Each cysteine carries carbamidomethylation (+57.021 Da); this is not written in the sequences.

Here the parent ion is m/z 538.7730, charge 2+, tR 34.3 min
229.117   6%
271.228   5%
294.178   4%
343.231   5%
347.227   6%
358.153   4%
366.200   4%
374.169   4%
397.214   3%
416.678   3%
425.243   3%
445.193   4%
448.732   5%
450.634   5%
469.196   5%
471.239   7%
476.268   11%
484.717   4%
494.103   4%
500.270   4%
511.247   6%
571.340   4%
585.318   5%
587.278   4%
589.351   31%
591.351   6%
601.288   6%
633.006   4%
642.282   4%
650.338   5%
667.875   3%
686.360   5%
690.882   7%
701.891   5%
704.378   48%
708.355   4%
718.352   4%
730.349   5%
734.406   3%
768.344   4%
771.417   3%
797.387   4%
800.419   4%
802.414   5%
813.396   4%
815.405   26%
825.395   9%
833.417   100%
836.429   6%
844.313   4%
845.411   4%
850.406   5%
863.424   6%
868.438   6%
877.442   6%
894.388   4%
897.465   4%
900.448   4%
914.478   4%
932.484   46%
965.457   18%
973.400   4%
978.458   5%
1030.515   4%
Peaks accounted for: 347.23 -> y3, 476.27 -> y4, 589.35 -> y5, 704.38 -> y6, 833.42 -> y7, 932.48 -> y8, 571.34 -> y5-H2O, 686.36 -> y6-H2O, 815.41 -> y7-H2O, 914.48 -> y8-H2O, 825.40 -> b8-H2O, 229.12 -> internal-VE, 471.24 -> internal-DLEL
Likeliest peptide: GSVEDLELSK
Match confidence: confident, 99%
Chemical formula: C45H77N11O19
Calculated mass: 1075.5397 Da
Precursor mass error: -7.7 ppm
Explained intensity: 56%
Measured neutral mass: 1075.531 Da
Residues the ladder does not order: G1-S2, L8-K10

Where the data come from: Digestion was done with trypsin. Source instrument: timsTOF Pro.